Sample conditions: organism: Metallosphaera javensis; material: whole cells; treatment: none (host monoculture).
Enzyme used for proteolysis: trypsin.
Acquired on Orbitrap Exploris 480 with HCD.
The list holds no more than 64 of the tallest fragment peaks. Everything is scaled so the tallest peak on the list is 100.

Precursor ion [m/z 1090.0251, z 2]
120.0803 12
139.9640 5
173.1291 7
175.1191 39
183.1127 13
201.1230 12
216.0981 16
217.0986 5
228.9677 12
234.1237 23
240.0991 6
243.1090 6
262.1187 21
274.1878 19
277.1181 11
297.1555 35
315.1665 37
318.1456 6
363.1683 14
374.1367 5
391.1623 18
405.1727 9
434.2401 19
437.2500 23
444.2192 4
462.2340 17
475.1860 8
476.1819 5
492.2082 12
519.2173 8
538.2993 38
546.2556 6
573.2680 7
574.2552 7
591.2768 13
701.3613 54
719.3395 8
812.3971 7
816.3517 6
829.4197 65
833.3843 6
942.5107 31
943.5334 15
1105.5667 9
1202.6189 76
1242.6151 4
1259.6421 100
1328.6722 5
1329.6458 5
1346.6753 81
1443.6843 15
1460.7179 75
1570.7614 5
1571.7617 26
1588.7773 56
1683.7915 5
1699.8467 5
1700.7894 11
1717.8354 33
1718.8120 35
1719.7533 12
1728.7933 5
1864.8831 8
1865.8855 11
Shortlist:
1. VTNFEQNSGPYLQYTYVR | almost certain, 99%
Mods: none | Molecular formula: C99H143N25O31 | Calculated monoisotopic mass: 2178.0382 Da | Backbone bonds with an ion: 16 of 17 | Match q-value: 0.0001 | Precursor neutral mass: 2178.036 Da
Assigned peaks:
| m/z | ion |
|---|---|
| 1259.6421 | y10 |
| 1346.6753 | y11 |
| 1202.6189 | y9 |
| 1460.7179 | y12 |
| 829.4197 | y6 |
| 1588.7773 | y13 |
| 701.3613 | y5 |
| 175.1191 | y1 |
| 538.2993 | y4 |
| 315.1665 | b3 |
| 297.1555 | b3-H2O |
| 1717.8354 | y14 |
| 942.5107 | y7 |
| 1571.7617 | y13-NH3 |
| 437.2500 | y3 |
| 234.1237 | internal NF-CO |
| 262.1187 | internal NF |
| 434.2401 | a4 |
| 274.1878 | y2 |
| 391.1623 | internal NFE |
| 462.2340 | b4 |
| 216.0981 | internal TN |
| 1443.6843 | y12-NH3 |
| 363.1683 | internal TNF |
| 183.1127 | b2-H2O |
| 591.2768 | b5 |
| 201.1230 | b2 |
| 120.0803 | Imm-F |
| 492.2082 | internal TNFE |
| 1700.7894 | y14-NH3 |
| 277.1181 | internal FE |
| 1865.8855 | y15 isotope |
| 1105.5667 | y8 |
| 719.3395 | b6 |
| 1864.8831 | y15 |
| 519.2173 | internal NFEQ |
| 573.2680 | b5-H2O |
| 812.3971 | y6-NH3 |
| 173.1291 | a2 |
| 574.2552 | b5-NH3 |
| 833.3843 | b7 |
| 243.1090 | internal QN |
| 318.1456 | internal GPY |
| 816.3517 | b7-NH3 |
| 1328.6722 | y11-H2O |
| 1570.7614 | y13-H2O |
| 1329.6458 | y11-NH3 |
| 444.2192 | b4-H2O |
| 1242.6151 | y10-NH3 |